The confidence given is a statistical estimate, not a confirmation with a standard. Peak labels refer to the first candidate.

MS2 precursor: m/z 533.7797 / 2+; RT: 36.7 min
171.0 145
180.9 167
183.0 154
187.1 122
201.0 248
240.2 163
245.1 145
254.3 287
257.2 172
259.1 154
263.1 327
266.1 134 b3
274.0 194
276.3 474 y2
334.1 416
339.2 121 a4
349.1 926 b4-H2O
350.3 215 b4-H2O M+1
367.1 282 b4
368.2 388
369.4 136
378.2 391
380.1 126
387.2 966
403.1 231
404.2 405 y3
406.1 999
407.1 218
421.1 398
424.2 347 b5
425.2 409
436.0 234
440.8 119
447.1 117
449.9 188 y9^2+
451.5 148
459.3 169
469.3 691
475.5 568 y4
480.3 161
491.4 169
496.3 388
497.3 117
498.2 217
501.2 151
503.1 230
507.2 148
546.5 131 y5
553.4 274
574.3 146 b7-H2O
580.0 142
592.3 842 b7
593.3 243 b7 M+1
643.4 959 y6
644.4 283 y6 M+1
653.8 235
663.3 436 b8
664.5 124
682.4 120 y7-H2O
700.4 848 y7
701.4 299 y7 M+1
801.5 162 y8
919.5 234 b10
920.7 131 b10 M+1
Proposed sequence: [Gln->pyro-Glu]-QGPTGPAAKKE
Confidence in the match: confident, 99%
PTMs: cyclisation to pyroglutamate on the N-terminus | Formula: C46H75N13O16 | Share of listed intensity explained: 44% | Cleavages seen: 9 of 10 | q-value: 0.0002 | Species: Schizosaccharomyces pombe | Order taken from the database: Q1-G2

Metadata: Organism(s): Schizosaccharomyces pombe OY26. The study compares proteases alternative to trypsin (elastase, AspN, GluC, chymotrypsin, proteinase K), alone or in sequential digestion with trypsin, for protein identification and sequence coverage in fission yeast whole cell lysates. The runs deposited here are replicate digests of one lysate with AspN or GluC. Sample conditions: strain: oy26; material: whole cell lysate; extract: in-gel digest with GluC. The proteins underwent Glu-C digestion. Acquisition details: instrument LTQ Orbitrap Elite, fragmentation CID. The fragment scans are low resolution (about ±0.5 m/z).